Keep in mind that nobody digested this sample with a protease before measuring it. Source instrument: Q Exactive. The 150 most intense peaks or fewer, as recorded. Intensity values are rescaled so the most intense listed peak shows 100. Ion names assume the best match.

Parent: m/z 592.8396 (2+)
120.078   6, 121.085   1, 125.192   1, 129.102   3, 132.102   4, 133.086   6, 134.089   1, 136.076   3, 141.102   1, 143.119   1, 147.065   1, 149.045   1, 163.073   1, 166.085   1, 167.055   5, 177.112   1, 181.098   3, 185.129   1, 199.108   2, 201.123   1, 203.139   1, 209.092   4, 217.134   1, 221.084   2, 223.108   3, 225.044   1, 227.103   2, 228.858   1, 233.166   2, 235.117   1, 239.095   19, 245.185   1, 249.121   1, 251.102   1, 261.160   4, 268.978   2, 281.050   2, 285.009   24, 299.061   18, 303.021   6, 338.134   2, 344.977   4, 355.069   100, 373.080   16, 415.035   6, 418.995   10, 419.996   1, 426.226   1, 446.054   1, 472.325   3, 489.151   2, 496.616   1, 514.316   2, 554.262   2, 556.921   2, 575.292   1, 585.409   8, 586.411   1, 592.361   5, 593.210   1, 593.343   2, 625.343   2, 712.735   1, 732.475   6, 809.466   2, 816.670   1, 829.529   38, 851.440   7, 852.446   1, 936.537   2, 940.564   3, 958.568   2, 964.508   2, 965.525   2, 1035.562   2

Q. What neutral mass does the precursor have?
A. 1183.665 Da, which is the difference m/z − 1.00728 multiplied by 2.

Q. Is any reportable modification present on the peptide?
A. The answer is no.

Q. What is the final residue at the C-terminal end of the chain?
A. Leucine or isoleucine (L/I).

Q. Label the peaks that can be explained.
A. y1 +L at 132.10, y2 +A at 203.14, y4 +RL at 472.33, y5 +L at 585.41, y6 +F at 732.48, y7 +P at 829.53, y8 +E at 958.57, b2 +EP at 227.10, y2-H2O at 185.13, y8-H2O at 940.56, b2-H2O at 209.09, b3-H2O at 338.13, b7-H2O at 851.44, b7-H2O 2+ at 426.23, b9-H2O at 1035.56, a2 at 199.11, internal PFLR at 514.32, immonium F at 120.08, y5 isotope at 586.41, b7-H2O isotope at 852.45

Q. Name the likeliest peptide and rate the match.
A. EPEPFLRLAL (secure, 99%)

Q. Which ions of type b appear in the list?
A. b2.

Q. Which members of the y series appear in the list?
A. y1, y2, y4, y5, y6, y7 and y8.

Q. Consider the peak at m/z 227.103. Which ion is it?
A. The peak at m/z 227.103 comes from b2, that is, the first 2 residues (EP), charge 1+.